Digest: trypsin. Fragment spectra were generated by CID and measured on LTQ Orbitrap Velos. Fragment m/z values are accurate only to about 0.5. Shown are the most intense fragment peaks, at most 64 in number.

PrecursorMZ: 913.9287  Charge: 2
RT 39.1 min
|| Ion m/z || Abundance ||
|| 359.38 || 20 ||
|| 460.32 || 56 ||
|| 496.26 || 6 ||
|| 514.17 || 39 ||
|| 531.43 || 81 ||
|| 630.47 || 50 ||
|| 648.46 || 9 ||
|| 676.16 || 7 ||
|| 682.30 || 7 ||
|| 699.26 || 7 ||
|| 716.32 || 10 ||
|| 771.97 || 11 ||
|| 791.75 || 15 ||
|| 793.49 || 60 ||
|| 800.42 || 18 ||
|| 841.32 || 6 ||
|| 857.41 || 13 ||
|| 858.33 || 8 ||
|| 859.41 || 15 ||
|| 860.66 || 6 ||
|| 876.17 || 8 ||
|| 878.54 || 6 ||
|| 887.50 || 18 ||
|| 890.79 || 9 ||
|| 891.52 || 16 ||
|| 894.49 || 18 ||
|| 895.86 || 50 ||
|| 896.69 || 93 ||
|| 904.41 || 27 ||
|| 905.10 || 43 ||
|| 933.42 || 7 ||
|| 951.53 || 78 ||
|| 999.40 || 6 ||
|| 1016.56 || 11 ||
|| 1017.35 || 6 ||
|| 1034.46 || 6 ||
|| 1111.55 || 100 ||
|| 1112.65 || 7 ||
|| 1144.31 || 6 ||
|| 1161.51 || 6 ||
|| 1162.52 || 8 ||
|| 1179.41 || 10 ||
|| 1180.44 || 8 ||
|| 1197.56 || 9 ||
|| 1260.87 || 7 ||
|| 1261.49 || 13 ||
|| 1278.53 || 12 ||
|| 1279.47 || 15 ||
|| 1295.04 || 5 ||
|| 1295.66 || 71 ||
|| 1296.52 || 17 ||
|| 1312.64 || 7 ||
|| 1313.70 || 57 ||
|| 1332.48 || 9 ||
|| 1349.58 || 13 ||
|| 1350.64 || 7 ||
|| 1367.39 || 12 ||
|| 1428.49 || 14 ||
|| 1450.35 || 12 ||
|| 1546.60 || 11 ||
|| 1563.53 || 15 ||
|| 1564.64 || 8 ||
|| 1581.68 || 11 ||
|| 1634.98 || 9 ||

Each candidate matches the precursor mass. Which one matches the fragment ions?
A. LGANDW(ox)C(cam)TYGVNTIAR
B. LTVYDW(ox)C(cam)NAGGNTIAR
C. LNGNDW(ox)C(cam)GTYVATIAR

The answer is LNGNDW(ox)C(cam)GTYVATIAR, option C. b and y ions that find a matching peak: 6 for A, 7 for B and 22 for C.

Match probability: 90%
Fragment ions:
359.38 y3
460.32 y4
496.26 b5-H2O
514.17 b5
531.43 y5
630.47 y6
648.46 y11-H2O²⁺
699.26 b6-NH3
716.32 b6
771.97 y13²⁺
793.49 y7
800.42 y14²⁺
857.41 y15²⁺
859.41 b7-NH3
894.49 y8
905.10 precursor-H2O²⁺
933.42 b8
951.53 y9
1034.46 b9
1111.55 y10
1112.65 y10 isotope
1179.41 b10-H2O
1197.56 b10
1278.53 b11-H2O
1279.47 b11-NH3
1313.70 y11
1349.58 b12-H2O
1581.68 b14